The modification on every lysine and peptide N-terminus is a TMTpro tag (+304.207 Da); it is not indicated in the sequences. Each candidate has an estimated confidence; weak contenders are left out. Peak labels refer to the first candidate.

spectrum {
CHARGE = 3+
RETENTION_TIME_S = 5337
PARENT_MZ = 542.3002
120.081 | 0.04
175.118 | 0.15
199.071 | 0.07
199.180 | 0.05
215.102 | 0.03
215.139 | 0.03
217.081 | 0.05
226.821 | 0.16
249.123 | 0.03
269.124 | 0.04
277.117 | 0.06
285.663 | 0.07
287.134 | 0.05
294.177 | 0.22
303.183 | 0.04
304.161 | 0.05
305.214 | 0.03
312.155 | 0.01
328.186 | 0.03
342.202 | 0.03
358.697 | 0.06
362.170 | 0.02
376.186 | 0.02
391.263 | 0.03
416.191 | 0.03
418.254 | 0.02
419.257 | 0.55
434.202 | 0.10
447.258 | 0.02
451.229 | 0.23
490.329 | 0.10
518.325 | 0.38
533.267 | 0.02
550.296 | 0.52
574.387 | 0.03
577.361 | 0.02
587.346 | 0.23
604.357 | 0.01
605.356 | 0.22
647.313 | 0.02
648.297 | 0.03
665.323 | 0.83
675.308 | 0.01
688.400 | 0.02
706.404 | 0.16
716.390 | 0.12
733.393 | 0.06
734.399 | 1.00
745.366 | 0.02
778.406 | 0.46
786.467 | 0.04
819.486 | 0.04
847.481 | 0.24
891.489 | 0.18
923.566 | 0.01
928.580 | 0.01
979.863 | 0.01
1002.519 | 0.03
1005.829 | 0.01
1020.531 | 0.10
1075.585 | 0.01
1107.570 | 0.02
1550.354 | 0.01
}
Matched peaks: imm F 120.081; y1 175.118; internal-SE-H2O 199.071; internal-DV 215.102; internal-SE 217.081; internal-FE-CO 249.123; internal-FE 277.117; y2-NH3 287.134; y2 304.161; whole tag 305.214; internal-LDV 328.186; internal-LLD 342.202; internal-DVF 362.170; internal-VFE 376.186; a1 391.263; b1 419.257; y3-NH3 434.202; y3 451.229; a2 490.329; b2 518.325; y4-NH3 533.267; y4 550.296; a3 577.361; b3-H2O 587.346; b3 605.356; y5-H2O 647.313; y5-NH3 648.297; y5 665.323; a4 706.404; b4-H2O 716.390; b4 734.399; y6 778.406; a5 819.486; b5 847.481; y7 891.489; y8-H2O 1002.519; y8 1020.531; b7 1075.585; y9 1107.570
Peptide: NVSELLDVFER (very strong)
Elemental formula: C66[13C]7H118N16[15N]2O23
Calculated mass: 1623.8793 Da
Mass error: -0.3 ppm
Share of listed intensity explained: 86%
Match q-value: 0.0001
Measured neutral mass: 1623.879 Da

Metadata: Protein cleavage by trypsin. Analysis was carried out on Orbitrap Fusion Lumos.